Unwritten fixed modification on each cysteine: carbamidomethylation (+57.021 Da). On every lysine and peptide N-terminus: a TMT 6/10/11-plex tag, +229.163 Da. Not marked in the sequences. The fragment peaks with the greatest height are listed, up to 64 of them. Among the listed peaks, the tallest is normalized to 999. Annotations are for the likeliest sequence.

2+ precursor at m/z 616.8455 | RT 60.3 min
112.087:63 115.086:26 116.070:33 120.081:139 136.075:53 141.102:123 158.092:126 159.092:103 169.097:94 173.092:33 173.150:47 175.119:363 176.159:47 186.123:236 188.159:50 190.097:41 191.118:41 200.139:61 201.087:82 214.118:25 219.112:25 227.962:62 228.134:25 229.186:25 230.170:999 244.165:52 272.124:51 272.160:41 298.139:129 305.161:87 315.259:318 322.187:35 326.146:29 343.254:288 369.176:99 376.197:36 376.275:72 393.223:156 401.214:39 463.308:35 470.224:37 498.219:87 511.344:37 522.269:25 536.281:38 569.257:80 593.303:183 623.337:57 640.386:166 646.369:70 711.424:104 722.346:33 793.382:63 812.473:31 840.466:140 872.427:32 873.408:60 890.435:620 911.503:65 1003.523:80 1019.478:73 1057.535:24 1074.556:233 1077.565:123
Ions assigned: Imm-R-17 at 112.087; Imm-F at 120.081; int. PA-28 at 141.102; y1-17 at 158.092; int. PA at 169.097; int. AE-28 at 173.092; y1 at 175.119; int. AF-28 at 191.118; int. AE at 201.087; int. AF at 219.112; tag ion at 230.170; int. AEA at 272.124; int. PAE at 298.139; y2-17 at 305.161; a1 at 315.259; y2 at 322.187; b1 at 343.254; int. PAEA at 369.176; y3-17 at 376.197; y3 at 393.223; int. PAEAE at 498.219; b3 at 511.344; y4 at 522.269; int. PAEAEA at 569.257; y5 at 593.303; b4 at 640.386; b5 at 711.424; y6 at 722.346; y7 at 793.382; a6 at 812.473; b6 at 840.466; y8-18 at 872.427; y8-17 at 873.408; y8 at 890.435; b7 at 911.503
Assignment: LPAEAEAFR, probability 0.99
Formula: C53[13C]4H90N13[15N]O16
Calculated mass: 1231.6764 Da
Mass error: +0.1 ppm
Intensity explained: 73%
From protein: Flotillin-2 (Flo2, O61492)
Location: 301-309
Observed mass: 1231.676 Da
Order taken from the database: none

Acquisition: The origin of the sample is Drosophila melanogaster. Sample conditions: material: embryos; time: 18-24 h after egg laying; extract: anti-HA immunoprecipitation; mixed conditions: BRWD3-HA IP and Oregon-R control IP, 3 replicates each. The digestion used trypsin. The mass spectrometer used was Orbitrap Fusion, with HCD as the fragmentation method.